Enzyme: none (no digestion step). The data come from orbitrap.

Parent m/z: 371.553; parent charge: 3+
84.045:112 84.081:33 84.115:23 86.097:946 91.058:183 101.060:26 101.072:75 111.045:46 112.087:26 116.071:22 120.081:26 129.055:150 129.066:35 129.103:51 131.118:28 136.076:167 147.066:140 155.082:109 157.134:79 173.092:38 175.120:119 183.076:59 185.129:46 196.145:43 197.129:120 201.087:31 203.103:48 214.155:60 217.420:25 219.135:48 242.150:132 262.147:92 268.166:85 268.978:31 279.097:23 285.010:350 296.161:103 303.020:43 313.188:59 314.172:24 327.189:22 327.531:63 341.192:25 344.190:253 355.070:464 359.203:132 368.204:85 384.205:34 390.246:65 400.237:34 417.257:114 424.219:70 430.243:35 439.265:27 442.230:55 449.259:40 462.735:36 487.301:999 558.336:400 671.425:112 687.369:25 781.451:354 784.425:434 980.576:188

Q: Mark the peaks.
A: [(84.045, "imm. E-H2O"), (84.081, "imm. K-NH3"), (86.097, "imm. L/I"), (101.072, "imm. Q"), (112.087, "imm. R-NH3"), (129.103, "y1-H2O"), (173.092, "a2"), (183.076, "b2-H2O"), (201.087, "b2"), (296.161, "b3-H2O"), (313.188, "AIQ internal"), (314.172, "b3"), (341.192, "PSR internal"), (390.246, "y3"), (424.219, "b4-H2O"), (442.230, "b4"), (487.301, "y4"), (558.336, "y5"), (671.425, "y6")]

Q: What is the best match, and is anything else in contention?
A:
- EAIQIAPSRK 0.99

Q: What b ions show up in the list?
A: b2, b3 and b4.

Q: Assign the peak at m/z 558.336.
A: At m/z 558.336 the ion is y5, which denotes the last 5 residues (APSRK), charge 1+.

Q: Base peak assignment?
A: The ion y4 gives the peak at m/z 487.301; it corresponds to the last 4 residues (PSRK), charge 1+.

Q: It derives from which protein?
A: Pleckstrin homology domain-containing family H member 1 (PLEKHH1, Q9ULM0), residues 168 to 177.